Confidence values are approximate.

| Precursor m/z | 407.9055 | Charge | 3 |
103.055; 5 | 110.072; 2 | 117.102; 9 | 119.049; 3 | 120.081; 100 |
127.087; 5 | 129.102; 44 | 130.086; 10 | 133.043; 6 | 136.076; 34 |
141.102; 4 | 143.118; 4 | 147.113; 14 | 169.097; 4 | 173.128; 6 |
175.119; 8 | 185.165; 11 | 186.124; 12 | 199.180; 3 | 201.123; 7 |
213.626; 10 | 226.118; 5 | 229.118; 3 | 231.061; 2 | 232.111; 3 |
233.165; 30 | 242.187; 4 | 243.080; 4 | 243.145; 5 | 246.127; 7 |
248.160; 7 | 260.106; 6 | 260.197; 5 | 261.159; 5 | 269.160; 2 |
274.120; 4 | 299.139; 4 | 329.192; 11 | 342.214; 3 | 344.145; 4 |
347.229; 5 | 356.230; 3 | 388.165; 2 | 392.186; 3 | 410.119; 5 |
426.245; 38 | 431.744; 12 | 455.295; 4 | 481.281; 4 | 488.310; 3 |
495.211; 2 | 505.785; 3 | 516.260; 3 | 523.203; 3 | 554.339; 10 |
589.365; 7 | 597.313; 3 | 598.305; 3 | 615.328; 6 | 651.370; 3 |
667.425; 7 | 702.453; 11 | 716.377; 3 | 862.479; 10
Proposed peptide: FIVC(cam)LNKVTK
Confidence: firm, 99%
Molecular formula: C56H96N14O14S | Matched intensity: 57% | Protein's organism: Homo sapiens
Ions assigned:
| m/z | ion |
|---|---|
| 120.081 | F immonium |
| 129.102 | y1-H2O |
| 130.086 | y1-NH3 |
| 133.043 | C(cam) immonium |
| 147.113 | y1 |
| 173.128 | internal-VT-CO |
| 201.123 | internal-VT |
| 232.111 | internal-VC(cam)-CO |
| 233.165 | a2 |
| 243.145 | b2-H2O |
| 246.127 | internal-C(cam)L-CO |
| 248.160 | y2 |
| 260.106 | internal-VC(cam) |
| 261.159 | b2 |
| 274.120 | internal-C(cam)L |
| 342.214 | b3-H2O |
| 347.229 | y3 |
| 356.230 | internal-LNK |
| 388.165 | internal-C(cam)LN |
| 431.744 | y7++ |
| 455.295 | internal-LNKV |
| 481.281 | y8++ |
| 516.260 | internal-C(cam)LNK |
| 589.365 | y5 |
| 615.328 | b5-H2O |
| 702.453 | y6 |
| 862.479 | y7 |

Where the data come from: Material from Homo sapiens was analysed. Sample details: material: peripheral blood mononuclear cells; treatment: untreated control; extract: nuclear proteins; method: Q Exactive LC-MS/MS. enzyme=trypsin. The fragments were produced by HCD.